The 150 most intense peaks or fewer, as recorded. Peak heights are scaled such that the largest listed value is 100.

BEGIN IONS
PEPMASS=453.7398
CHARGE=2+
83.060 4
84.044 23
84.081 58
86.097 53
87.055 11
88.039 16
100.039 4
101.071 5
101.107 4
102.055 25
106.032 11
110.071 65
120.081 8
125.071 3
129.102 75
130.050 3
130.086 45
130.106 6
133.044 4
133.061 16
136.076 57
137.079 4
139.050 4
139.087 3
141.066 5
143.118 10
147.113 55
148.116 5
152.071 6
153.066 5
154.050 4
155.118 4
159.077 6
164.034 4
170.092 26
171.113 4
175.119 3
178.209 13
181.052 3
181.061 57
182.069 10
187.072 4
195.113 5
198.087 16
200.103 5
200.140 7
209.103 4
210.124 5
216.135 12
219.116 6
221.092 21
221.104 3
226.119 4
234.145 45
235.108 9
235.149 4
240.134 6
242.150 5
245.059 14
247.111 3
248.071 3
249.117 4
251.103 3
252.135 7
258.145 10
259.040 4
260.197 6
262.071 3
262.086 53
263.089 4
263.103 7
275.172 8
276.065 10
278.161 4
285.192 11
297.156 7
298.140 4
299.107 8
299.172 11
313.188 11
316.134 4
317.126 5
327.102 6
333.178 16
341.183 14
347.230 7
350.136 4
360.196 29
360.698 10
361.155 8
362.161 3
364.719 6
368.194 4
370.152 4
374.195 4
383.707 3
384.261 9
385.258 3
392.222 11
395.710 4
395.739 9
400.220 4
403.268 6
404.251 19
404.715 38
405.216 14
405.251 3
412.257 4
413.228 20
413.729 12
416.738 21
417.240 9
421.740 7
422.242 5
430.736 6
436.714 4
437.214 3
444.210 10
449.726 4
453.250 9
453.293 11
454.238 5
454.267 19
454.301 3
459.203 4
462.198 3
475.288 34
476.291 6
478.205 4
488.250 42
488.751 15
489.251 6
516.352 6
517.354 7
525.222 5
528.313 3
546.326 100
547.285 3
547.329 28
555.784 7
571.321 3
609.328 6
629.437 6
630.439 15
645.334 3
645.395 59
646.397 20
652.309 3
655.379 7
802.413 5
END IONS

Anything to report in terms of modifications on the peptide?
Yes, record oxidation on M2.

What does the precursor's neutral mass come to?
The value is 905.465 Da, the product of (m/z − 1.00728) and 2.

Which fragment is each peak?
m/z 84.081: imm K-NH3
m/z 86.097: imm L/I
m/z 87.055: a1
m/z 101.107: imm K
m/z 129.102: y1-H2O
m/z 130.086: y1-NH3
m/z 130.106: y1-H2O isotope
m/z 147.113: y1
m/z 148.116: y1 isotope
m/z 198.087: b2-CH4SO
m/z 200.103: int AAG
m/z 216.135: y2-H2O
m/z 234.145: y2
m/z 235.149: y2 isotope
m/z 240.134: int GIS-H2O
m/z 242.150: int VAA
m/z 245.059: b2-NH3
m/z 258.145: int GIS
m/z 262.086: b2
m/z 263.089: b2 isotope
m/z 297.156: b3-CH4SO
m/z 299.172: int VAAG
m/z 313.188: int AAGI
m/z 347.230: y3
m/z 361.155: b3
m/z 362.161: b3 isotope
m/z 368.194: b4-CH4SO
m/z 404.251: y4
m/z 405.251: y4 isotope
m/z 421.740: parent-CH4SO^2+
m/z 422.242: parent-CH4SO^2+ isotope
m/z 475.288: y5
m/z 476.291: y5 isotope
m/z 528.313: y6-H2O
m/z 546.326: y6
m/z 547.329: y6 isotope
m/z 609.328: b7-CH4SO
m/z 645.395: y7
m/z 646.397: y7 isotope

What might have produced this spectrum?
NM[+15.9949]VAAGISK [99%]

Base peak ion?
The ion observed at m/z 546.326 is y6. It represents the last 6 residues (AAGISK), charge 1+.

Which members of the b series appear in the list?
b2 and b3.

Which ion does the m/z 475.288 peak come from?
m/z 475.288 represents y5, namely the last 5 residues (AGISK), charge 1+.